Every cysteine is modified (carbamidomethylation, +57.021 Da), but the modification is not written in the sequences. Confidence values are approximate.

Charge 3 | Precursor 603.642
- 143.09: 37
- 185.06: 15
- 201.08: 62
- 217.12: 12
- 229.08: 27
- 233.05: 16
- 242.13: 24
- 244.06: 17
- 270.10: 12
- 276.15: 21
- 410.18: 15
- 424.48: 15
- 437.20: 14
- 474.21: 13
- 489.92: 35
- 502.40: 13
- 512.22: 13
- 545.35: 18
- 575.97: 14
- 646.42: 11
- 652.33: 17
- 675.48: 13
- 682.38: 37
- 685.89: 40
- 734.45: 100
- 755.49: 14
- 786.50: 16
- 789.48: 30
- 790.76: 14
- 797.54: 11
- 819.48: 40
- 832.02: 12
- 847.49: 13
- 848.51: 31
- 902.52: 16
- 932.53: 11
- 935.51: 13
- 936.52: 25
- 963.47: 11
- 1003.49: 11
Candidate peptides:
1) DLLPYGFAIHHAGMTR(+10.01) (confidence 0.99)
Calculated monoisotopic mass: 1807.9067 Da | Matched intensity: 53% | Backbone bonds with an ion: 12 of 15 | Protein's organism: Homo sapiens | Measured neutral mass: 1807.904 Da
Interpreted peaks: 185.06: y1 | 474.21: y4 | 545.35: y5 | 682.38: y6 | 819.48: y7 | 410.18: y7++ | 932.53: y8 | 1003.49: y9 | 502.40: y9++ | 575.97: y10++ | 685.89: y12++ | 734.45: y13++ | 489.92: y13+++ | 847.49: y15++ | 229.08: b2 | 201.08: a2

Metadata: Sample origin: Homo sapiens. Sample details: strain: HEK293 Flp-In T-REx; material: whole cell lysate; medium: SILAC DMEM high glucose with 10% dialyzed FBS; time: 72 h after siRNA transfection; silac mix: TRABD siRNA versus non-targeting siRNA. Protease: trypsin. Instrument = Orbitrap Ascend; fragmentation = HCD. MS2 resolution: low (0.5 m/z tolerance).